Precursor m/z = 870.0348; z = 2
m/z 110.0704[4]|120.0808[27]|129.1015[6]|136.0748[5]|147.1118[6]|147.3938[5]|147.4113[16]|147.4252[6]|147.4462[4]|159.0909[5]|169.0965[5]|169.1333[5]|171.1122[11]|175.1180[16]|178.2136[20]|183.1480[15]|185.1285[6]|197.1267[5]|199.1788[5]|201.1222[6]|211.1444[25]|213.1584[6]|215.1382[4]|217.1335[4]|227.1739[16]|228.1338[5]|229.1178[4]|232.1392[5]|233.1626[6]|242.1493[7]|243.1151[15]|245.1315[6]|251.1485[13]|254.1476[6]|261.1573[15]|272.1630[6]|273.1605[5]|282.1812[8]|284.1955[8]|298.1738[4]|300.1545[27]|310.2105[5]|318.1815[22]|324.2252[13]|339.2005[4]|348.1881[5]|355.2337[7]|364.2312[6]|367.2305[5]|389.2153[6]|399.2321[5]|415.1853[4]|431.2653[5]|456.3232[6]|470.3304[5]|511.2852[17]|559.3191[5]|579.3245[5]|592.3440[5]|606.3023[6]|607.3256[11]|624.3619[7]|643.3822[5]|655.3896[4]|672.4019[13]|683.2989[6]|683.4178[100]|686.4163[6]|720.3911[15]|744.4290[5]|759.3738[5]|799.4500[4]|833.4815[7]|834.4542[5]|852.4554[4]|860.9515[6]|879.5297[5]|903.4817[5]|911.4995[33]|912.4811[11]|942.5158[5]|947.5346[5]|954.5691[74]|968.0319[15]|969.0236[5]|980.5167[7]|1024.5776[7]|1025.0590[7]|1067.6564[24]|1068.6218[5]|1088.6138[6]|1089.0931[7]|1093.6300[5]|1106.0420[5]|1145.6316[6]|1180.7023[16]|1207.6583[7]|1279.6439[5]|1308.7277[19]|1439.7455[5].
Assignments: 744.4290 y7; 954.5691 y9; 1067.6564 y10; 171.1122 b2; 318.1815 b3; 431.2653 b4; 559.3191 b5; 672.4019 b6; 655.3896 b6-NH3; 324.2252 int(LLP); 355.2337 int(LQL); 389.2153 int(FLQ); 120.0808 immonium F
Top hit: AVFLQLLPLLLSRAQG
ID confidence: high, 90%
Competing matches: none
Mods: none | Monoisotopic mass: 1738.0505 Da | Precursor mass error: +2.6 ppm | Share of listed intensity explained: 22% | Backbone bonds with an ion: 7 of 15 | Precursor neutral mass: 1738.055 Da | Peptide ends: one end was not made by the enzyme | Order not shown by the fragments: A1-V2, P8-L9, L10-G16

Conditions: Conditions of this sample: run type: standard; material: synthetic tryptic peptide pool. Spectra were recorded on Orbitrap Fusion ETD using HCD fragmentation. Origin: chemical peptide synthesis.